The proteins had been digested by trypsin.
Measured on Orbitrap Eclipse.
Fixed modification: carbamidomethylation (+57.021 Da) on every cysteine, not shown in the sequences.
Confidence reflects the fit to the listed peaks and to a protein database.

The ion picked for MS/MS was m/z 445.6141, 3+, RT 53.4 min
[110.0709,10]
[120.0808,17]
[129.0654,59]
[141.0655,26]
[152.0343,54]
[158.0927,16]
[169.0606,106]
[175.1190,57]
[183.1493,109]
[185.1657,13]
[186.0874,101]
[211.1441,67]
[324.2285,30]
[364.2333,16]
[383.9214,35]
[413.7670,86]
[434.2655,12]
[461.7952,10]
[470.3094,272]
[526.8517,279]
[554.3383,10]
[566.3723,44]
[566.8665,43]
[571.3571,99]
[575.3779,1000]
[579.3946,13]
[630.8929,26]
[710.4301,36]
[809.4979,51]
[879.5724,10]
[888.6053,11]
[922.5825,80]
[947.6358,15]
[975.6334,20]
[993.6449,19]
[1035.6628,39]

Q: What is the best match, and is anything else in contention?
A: GQPLLVRPVLSR
Match confidence: 99%

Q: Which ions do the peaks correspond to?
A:
575.3779: y10++
526.8517: y9++
470.3094: y8++
183.1493: internal PL-CO
169.0606: b2-NH3
186.0874: b2
571.3571: y5
413.7670: y7++
922.5825: y8-NH3
211.1441: internal PL
175.1190: y1
809.4979: y7-NH3
566.3723: y10-H2O++
566.8665: y10-NH3++
1035.6628: y9-NH3
710.4301: y6-NH3
383.9214: y10+++
324.2285: internal PLL
630.8929: y11-NH3++
364.2333: y6++
158.0927: a2
579.3946: internal PLLVR
461.7952: y8-NH3++